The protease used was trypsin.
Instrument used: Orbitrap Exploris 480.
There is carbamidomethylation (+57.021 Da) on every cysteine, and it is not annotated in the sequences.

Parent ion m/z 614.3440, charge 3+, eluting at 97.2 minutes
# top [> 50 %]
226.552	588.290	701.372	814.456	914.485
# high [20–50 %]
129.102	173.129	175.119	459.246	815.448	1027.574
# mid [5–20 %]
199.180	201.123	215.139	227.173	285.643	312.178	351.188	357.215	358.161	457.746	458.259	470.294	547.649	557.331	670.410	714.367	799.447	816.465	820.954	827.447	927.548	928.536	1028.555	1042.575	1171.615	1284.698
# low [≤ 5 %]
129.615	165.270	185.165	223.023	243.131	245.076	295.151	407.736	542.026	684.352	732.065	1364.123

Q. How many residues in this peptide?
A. Number of residues: 15.

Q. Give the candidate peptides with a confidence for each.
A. TVKEVIEDIIIEFHR
Certainty: 0.99
Alternative assignments: -

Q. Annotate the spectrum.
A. 175.119 is y1 +R, 312.178 is y2 +H, 459.246 is y3 +F, 588.290 is y4 +E, 701.372 is y5 +I, 351.188 is y5²⁺, 814.456 is y6 +I, 407.736 is y6²⁺, 927.548 is y7 +I, 1042.575 is y8 +D, 1171.615 is y9 +E, 1284.698 is y10 +I, 820.954 is y13²⁺ +KEV, 201.123 is b2 +TV, 458.259 is b4 +KE, 557.331 is b5 +V, 670.410 is b6 +I, 799.447 is b7 +E, 914.485 is b8 +D, 457.746 is b8²⁺, 1027.574 is b9 +I, 295.151 is y2-NH3, 285.643 is y4-H2O²⁺, 684.352 is y5-NH3, 173.129 is a2, 245.076 is internal-ED, 357.215 is internal-VKE, 358.161 is internal-IED, 470.294 is internal-KEVI

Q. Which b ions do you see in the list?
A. b2, b4, b5, b6, b7, b8 and b9.

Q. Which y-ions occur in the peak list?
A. y1, y2, y3, y4, y5, y6, y7, y8, y9, y10 and y13.